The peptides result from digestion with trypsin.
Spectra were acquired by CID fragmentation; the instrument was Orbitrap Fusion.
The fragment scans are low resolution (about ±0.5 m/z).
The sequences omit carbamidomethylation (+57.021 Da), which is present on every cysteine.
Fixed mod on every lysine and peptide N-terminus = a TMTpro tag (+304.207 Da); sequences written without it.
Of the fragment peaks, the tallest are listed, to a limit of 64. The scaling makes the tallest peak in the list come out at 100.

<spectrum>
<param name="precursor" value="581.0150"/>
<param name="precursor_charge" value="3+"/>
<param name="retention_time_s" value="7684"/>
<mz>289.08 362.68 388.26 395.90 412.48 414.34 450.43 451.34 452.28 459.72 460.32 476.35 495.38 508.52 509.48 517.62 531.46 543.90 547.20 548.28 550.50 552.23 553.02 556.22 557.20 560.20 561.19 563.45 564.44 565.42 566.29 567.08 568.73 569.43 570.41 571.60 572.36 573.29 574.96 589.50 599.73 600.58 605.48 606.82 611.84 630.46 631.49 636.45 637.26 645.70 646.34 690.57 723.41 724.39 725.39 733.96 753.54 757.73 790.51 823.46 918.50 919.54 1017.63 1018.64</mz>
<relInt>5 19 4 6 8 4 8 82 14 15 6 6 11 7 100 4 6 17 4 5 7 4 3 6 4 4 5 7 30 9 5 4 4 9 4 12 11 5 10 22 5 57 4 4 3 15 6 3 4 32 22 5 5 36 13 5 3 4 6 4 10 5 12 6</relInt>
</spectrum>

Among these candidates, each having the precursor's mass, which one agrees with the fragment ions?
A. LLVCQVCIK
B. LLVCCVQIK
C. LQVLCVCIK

Answer: A
The matched b and y ions number 14 for A, 9 for B and 9 for C.

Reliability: high, 99%
Ions assigned: 362.68 [y3^2+] | 451.34 [y1] | 452.28 [y1 iso1] | 459.72 [b5^2+] | 476.35 [y5^2+] | 509.48 [b6^2+] | 531.46 [b2] | 564.44 [y2] | 565.42 [y2 iso1] | 574.96 [prec-H2O^3+] | 589.50 [b7^2+] | 630.46 [b3] | 631.49 [b3 iso1] | 645.70 [b8^2+] | 724.39 [y3] | 725.39 [y3 iso1] | 790.51 [b4] | 823.46 [y4] | 918.50 [b5] | 919.54 [b5 iso1] | 1017.63 [b6] | 1018.64 [b6 iso1]